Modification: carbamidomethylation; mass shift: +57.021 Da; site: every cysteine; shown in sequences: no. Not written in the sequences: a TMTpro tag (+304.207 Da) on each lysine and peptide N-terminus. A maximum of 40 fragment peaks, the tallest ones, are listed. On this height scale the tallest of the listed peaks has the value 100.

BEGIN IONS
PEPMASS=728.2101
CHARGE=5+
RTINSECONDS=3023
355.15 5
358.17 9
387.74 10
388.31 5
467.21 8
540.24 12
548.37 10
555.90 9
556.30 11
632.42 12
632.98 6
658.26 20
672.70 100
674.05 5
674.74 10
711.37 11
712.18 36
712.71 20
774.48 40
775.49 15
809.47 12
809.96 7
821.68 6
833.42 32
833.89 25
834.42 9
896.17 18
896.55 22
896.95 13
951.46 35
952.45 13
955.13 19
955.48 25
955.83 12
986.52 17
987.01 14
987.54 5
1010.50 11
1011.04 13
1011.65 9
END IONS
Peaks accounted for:
mz,ion
548.37,y(2)
774.48,y(4)
387.74,y(4)^2
809.47,y(9)^2
986.52,y(12)^2
658.26,y(12)^3
896.55,y(16)^3
951.46,b(6)
833.42,b(10)^2
1010.50,b(13)^2
955.48,b(18)^3
775.49,y(4) iso1
952.45,b(6) iso1
Suggested sequence: EETGTEPQGKPEQPVQSKPEPK (90%)
PTMs: only the fixed ones | Mass error: -0.3 ppm | Protein match: Putative secreted protein (KY5_1774c, A0A291Q5B0) | Protein positions: 244-265 | Protein's organism: Streptomyces formicae | Observed mass: 3636.014 Da

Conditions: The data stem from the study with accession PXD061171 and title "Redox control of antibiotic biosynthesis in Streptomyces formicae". Sample: Streptomyces formicae. Sample details: material: whole-cell biomass; medium: SFM agar; time: 5 days growth. Proteins were cut into peptides with trypsin. Which instrument and fragmentation? Orbitrap Eclipse and CID. Fragment m/z values are accurate only to about 0.5.